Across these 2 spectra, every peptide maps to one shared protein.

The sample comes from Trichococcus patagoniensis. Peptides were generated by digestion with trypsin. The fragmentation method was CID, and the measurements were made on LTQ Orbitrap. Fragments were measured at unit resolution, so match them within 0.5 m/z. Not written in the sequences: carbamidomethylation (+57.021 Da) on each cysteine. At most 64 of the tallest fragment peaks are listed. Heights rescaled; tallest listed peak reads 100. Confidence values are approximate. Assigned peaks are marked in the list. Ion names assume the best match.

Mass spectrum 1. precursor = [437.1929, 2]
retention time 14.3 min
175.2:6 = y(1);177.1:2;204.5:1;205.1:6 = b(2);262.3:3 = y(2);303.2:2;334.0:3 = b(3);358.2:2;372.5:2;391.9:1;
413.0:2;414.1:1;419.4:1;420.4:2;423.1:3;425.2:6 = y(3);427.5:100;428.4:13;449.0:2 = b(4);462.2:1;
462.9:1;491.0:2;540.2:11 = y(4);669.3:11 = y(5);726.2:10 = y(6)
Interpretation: FGEDYSR
Conf.: 99%

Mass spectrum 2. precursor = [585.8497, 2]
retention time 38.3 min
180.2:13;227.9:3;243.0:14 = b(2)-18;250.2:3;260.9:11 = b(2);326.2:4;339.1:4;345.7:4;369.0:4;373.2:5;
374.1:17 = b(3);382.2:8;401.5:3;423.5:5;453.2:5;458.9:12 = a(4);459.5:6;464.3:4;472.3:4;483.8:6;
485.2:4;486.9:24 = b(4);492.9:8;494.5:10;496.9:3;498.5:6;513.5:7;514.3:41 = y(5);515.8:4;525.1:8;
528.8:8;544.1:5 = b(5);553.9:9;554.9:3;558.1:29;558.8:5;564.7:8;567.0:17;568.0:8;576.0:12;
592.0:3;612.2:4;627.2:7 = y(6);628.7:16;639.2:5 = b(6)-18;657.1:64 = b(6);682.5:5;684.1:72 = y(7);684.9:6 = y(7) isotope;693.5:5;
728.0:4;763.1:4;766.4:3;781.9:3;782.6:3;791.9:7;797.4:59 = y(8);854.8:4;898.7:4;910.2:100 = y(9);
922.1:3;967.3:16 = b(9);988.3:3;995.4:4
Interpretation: LM(+15.99)ILGIPNVGK
Conf.: 99%

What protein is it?
Ribosome biogenesis GTPase A (C8U37_10814, A0A2T5IKU9).

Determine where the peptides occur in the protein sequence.
LMILGIPNVGK (125-135), FGEDYSR (251-257).

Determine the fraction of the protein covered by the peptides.
Residue count: 18 covered of 292 total (6%).